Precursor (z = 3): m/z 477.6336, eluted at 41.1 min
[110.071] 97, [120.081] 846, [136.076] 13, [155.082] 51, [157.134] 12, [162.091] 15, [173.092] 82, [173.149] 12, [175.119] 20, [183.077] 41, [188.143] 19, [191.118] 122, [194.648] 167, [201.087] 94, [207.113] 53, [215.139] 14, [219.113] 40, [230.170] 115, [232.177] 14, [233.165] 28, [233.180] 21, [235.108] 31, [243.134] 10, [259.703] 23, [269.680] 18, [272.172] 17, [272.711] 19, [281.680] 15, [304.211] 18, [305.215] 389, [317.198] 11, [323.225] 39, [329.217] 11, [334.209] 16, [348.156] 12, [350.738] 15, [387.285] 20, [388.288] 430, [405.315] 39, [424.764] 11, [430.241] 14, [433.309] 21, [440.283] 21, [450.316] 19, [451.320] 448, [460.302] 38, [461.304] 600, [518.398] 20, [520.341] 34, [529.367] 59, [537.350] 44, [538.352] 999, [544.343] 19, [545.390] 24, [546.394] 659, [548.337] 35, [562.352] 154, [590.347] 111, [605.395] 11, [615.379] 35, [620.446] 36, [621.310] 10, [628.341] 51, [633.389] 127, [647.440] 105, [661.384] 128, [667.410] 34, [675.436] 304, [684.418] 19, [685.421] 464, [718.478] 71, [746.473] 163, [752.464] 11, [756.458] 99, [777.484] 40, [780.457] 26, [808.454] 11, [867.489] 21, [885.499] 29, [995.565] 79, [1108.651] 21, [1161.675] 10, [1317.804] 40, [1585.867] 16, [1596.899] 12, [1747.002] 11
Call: LK(+304.21)EAFSK(+304.21)
Certainty: 99%
Modifications: a TMTpro tag on K2 and a TMTpro tag on K7; Formula: C54[13C]14H113N11[15N]4O17; Intensity explained: 68%; Protein: Aquaporin-4 (Aqp4, P47863); Species: Rattus norvegicus; Stretches of unproven order: none
Interpreted peaks: {"120.081": "F immonium", "173.092": "internal EA-CO", "183.077": "internal EA-H2O", "191.118": "internal AF-CO", "201.087": "internal EA", "207.113": "internal FS-CO", "219.113": "internal AF", "235.108": "internal FS", "269.680": "y2++", "305.215": "intact tag", "329.217": "b3-H2O++", "334.209": "y3-H2O++", "348.156": "internal EAF", "433.309": "y1-H2O", "451.320": "y1", "518.398": "a2", "520.341": "y2-H2O", "529.367": "b2-NH3", "538.352": "y2", "544.343": "internal K(+304.21)E-H2O", "546.394": "b2", "562.352": "internal K(+304.21)E", "615.379": "internal K(+304.21)EA-H2O", "633.389": "internal K(+304.21)EA", "647.440": "a3", "667.410": "y3-H2O", "675.436": "b3", "685.421": "y3", "718.478": "a4", "746.473": "b4", "756.458": "y4", "780.457": "internal K(+304.21)EAF", "867.489": "y5-H2O", "885.499": "y5", "1317.804": "y6"}

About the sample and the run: Organism of origin: Rattus norvegicus. The sample: material: hippocampus; time: young adult (8 weeks old at start); tmt mix: ethanol gavage and water gavage rats; fraction: 10. Digestion was done with trypsin. Instrument: Q Exactive HF.